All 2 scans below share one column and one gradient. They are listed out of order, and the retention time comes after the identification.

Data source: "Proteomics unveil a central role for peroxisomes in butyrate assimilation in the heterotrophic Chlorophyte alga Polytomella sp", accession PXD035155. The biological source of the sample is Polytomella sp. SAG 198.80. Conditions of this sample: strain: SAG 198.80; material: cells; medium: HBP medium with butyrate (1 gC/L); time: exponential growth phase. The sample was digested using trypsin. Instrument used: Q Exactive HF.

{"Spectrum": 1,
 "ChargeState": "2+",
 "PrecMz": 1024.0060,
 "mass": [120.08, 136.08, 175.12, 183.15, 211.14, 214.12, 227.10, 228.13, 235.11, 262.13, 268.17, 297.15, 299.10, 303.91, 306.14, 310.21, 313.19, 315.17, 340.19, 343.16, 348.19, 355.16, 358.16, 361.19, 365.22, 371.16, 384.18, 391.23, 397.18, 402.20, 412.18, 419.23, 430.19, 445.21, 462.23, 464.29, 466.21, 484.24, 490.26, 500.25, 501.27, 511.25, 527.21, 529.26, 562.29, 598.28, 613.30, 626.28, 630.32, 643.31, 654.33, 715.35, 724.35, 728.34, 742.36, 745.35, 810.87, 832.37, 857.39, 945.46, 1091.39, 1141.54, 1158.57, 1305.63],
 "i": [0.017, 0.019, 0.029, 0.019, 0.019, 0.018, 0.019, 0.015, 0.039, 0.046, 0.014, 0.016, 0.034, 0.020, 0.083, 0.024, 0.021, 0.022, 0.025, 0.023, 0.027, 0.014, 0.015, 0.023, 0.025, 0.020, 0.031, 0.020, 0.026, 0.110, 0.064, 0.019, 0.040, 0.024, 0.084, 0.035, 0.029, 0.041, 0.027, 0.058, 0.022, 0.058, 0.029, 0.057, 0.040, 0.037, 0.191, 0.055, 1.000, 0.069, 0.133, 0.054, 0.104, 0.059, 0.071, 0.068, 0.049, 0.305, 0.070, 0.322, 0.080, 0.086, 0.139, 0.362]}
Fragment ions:
348.19,y3
462.23,y4
630.32,y6
745.35,y7
832.37,y8
945.46,y9
1158.57,y11
1305.63,y12
430.19,b5
529.26,b6
643.31,b7
742.36,b8
445.21,y4-NH3
613.30,y6-NH3
1141.54,y11-NH3
299.10,b4-H2O
412.18,b5-H2O
511.25,b6-H2O
626.28,b7-NH3
724.35,b8-H2O
402.20,a5
214.12,VN internal
228.13,GGI internal
313.19,VNV internal
343.16,N[Deamidated]GGI internal
361.19,NVF internal
371.16,SDPA internal
397.18,PANN internal
120.08,immonium F
Likeliest peptide: SN[Deamidated]GGIVNVFNVLSDPANNSK (0.95)
Recorded at 52.9 min

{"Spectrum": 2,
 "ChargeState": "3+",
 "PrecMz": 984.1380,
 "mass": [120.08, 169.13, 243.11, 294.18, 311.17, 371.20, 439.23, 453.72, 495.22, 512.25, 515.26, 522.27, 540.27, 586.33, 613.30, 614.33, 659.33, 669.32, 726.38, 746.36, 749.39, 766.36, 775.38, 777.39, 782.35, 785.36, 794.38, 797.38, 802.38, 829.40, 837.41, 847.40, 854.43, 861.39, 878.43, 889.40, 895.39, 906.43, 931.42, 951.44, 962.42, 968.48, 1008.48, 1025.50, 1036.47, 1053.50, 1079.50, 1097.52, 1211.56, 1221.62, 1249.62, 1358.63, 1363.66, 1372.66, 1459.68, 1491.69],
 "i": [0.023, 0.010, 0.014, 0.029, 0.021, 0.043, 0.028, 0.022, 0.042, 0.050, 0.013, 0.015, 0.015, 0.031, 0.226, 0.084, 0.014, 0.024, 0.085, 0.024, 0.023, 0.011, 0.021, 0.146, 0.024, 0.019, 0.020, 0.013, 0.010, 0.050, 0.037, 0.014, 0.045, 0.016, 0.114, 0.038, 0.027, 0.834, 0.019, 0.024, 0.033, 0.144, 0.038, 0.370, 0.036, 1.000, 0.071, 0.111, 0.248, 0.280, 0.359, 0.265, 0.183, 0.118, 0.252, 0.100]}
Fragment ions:
294.18,y2
512.25,y3
613.30,y4
726.38,y5
854.43,y6
968.48,y7
1097.52,y8
1211.56,y9
1358.63,y10
1459.68,y11
794.38,y12^2+
371.20,b3
515.26,b5
614.33,b6
777.39,b7
906.43,b8
453.72,b8^2+
1053.50,b9
1249.62,b11
1363.66,b12
746.36,b13^2+
495.22,y3-NH3
837.41,y6-NH3
120.08,b2-NH3^2+
889.40,b8-NH3
1036.47,b9-NH3
586.33,a6
749.39,a7
878.43,a8
1025.50,a9
1221.62,a11
243.11,NQ internal
311.17,PVN internal
439.23,PVNQ internal
540.27,PVNQT internal
Likeliest peptide: RVDGSVYEFPVNQTFNENQITW[Dioxidation]FK (0.90)
Recorded at 47.3 min